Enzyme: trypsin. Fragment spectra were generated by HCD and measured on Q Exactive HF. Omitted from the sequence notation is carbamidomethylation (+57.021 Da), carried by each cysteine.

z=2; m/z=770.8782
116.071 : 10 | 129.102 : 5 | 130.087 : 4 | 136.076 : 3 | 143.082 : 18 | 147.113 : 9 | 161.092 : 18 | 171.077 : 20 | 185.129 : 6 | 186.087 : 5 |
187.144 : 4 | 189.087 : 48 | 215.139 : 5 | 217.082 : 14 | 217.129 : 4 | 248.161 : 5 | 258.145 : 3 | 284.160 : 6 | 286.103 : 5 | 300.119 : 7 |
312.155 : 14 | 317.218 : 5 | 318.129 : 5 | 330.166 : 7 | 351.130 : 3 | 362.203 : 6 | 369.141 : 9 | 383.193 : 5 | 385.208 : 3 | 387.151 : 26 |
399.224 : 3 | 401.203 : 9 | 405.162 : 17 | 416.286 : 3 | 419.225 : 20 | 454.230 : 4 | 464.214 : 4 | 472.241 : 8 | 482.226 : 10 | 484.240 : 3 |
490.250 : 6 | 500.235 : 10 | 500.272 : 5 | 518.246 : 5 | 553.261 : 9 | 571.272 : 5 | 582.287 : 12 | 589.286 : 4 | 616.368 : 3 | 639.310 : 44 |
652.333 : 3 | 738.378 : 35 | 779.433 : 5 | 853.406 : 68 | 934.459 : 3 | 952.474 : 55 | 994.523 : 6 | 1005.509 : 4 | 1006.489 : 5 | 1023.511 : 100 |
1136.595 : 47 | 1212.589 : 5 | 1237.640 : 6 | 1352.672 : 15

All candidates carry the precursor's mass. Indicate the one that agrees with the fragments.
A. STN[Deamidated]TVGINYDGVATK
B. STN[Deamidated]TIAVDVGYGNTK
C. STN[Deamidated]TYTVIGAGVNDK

B. The matched b and y ions number 7 for A, 17 for B and 6 for C.

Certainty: 0.99
Explained peaks: y1 at 147.11, y2 at 248.16, y3 at 362.20, y4 at 419.23, y5 at 582.29, y6 at 639.31, y7 at 738.38, y8 at 853.41, y9 at 952.47, y10 at 1023.51, y11 at 1136.60, y12 at 1237.64, y13 at 1352.67, b2 at 189.09, b4 at 405.16, b5 at 518.25, b6 at 589.29, y1-H2O at 129.10, y1-NH3 at 130.09, y9-H2O at 934.46, y10-H2O at 1005.51, y10-NH3 at 1006.49, b2-H2O at 171.08, b3-H2O at 286.10, b4-H2O at 387.15, b5-H2O at 500.24, b6-H2O at 571.27, a2 at 161.09, a5 at 490.25, int. IA at 185.13, int. TI-CO at 187.14, int. TI at 215.14, int. TN[Deamidated] at 217.08, int. TN[Deamidated]T-H2O at 300.12, int. N[Deamidated]TI-H2O at 312.16, int. TN[Deamidated]T at 318.13, int. N[Deamidated]TI at 330.17, int. AVDV at 385.21, int. IAVD at 399.22, int. N[Deamidated]TIA at 401.20, imm(Y) at 136.08